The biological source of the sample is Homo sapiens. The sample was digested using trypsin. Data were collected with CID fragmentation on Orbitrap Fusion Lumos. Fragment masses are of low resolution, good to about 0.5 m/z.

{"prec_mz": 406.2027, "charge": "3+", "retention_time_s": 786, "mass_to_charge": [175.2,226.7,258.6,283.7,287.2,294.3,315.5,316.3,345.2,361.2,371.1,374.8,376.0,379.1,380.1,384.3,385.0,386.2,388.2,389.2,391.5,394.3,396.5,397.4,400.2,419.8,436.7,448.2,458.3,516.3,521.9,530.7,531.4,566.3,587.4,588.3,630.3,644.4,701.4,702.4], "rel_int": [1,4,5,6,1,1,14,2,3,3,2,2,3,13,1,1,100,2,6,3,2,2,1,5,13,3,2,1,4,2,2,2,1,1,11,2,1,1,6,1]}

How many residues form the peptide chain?
Residues: 9.

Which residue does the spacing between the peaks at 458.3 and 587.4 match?
They sit 129.1 apart, and that matches glutamate (E) (residue mass 129.0).

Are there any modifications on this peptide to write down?
Yes: a TMT 6/10/11-plex tag on the N-terminus and oxidation on M8.

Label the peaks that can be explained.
[(258.6, "y4²⁺"), (315.5, "y6²⁺"), (345.2, "b1"), (361.2, "y3-H2O"), (379.1, "y3"), (380.1, "y3 iso1"), (400.2, "p-H2O³⁺"), (419.8, "b6²⁺"), (436.7, "y8²⁺"), (458.3, "b2"), (587.4, "b3"), (588.3, "b3 iso1"), (701.4, "b5"), (702.4, "b5 iso1")]

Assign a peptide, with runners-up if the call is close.
(+229.16)-DLEGGHGM(+15.99)R
Match confidence: secure

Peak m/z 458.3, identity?
m/z 458.3: b2, the first 2 residues (DL), charge 1+.

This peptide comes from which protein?
Probable ATP-dependent RNA helicase DDX28 (DDX28, Q9NUL7), residues 236 to 244.

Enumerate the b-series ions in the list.
b1, b2, b3, b5 and b6.

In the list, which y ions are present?
y3, y4, y6 and y8.